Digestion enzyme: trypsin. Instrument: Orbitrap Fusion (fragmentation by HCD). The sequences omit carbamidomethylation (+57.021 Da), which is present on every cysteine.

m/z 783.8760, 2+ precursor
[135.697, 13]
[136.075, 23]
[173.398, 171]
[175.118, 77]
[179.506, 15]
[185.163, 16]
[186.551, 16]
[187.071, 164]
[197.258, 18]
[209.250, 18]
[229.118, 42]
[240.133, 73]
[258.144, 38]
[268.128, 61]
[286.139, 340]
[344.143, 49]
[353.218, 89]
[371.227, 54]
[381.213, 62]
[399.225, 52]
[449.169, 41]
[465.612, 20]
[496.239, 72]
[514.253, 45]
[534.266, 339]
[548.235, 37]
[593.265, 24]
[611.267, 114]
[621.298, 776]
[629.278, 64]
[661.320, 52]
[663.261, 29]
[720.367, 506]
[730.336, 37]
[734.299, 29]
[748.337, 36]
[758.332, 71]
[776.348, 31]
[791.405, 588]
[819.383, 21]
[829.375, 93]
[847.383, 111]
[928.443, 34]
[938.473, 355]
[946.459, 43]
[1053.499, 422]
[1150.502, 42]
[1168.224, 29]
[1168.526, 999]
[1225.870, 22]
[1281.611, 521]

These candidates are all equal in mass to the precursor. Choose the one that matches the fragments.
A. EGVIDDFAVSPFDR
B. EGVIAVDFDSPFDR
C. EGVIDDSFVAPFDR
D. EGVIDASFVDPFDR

A fits best. For the b and y ions, the match counts are 17 for A, 9 for B, 11 for C and 10 for D.

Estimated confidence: almost certain
Peak labels:
| m/z | ion |
|---|---|
| 175.118 | y1 |
| 187.071 | b2 |
| 229.118 | int ID |
| 258.144 | a3 |
| 268.128 | b3-H2O |
| 286.139 | b3 |
| 344.143 | int IDD |
| 371.227 | a4 |
| 381.213 | b4-H2O |
| 399.225 | b4 |
| 449.169 | int DDFA |
| 496.239 | b5-H2O |
| 514.253 | b5 |
| 534.266 | y4 |
| 611.267 | b6-H2O |
| 621.298 | y5 |
| 629.278 | b6 |
| 720.367 | y6 |
| 758.332 | b7-H2O |
| 776.348 | b7 |
| 791.405 | y7 |
| 819.383 | a8 |
| 829.375 | b8-H2O |
| 847.383 | b8 |
| 928.443 | b9-H2O |
| 938.473 | y8 |
| 946.459 | b9 |
| 1053.499 | y9 |
| 1168.526 | y10 |
| 1281.611 | y11 |